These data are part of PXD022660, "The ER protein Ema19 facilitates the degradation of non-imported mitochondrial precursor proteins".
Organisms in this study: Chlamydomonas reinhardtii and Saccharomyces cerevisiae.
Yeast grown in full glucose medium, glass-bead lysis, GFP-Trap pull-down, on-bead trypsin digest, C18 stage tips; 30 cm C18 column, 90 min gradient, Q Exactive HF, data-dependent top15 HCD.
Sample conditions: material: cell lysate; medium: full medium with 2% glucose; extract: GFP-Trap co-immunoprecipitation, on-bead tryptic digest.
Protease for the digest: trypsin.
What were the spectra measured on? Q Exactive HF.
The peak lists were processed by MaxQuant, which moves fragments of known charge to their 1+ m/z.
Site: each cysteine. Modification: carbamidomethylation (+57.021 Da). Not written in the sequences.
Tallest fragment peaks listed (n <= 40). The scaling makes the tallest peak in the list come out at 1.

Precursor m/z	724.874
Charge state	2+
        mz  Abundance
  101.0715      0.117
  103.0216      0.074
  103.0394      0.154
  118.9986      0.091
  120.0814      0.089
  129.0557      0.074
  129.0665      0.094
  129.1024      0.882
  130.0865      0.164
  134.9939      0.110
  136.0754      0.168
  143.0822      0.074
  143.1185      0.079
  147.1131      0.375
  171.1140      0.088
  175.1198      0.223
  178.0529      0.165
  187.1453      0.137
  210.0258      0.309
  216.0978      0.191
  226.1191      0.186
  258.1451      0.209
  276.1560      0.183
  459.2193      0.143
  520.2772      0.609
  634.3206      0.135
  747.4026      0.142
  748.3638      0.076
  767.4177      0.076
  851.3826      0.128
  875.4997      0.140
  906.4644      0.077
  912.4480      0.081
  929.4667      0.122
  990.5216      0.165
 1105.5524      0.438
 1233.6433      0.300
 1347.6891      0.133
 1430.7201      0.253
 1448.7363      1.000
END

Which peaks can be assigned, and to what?
147.1131	y1+
276.1560	y2+
520.2772	y4+
634.3206	y5+
747.4026	y6+
875.4997	y7+
990.5216	y8+
1105.5524	y9+
1233.6433	y10+
1347.6891	y11+
216.0978	b2+
459.2193	b4+
929.4667	b8+
129.1024	y1-H2O+
130.0865	y1-NH3+
258.1451	y2-H2O+
912.4480	b8-NH3+
1448.7363	prec+
120.0814	immonium F

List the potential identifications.
TNKDDKLNPFEK
Posterior probability: 0.99
Other possibilities: nothing close

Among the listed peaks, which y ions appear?
y1, y2, y4, y5, y6, y7, y8, y9, y10 and y11.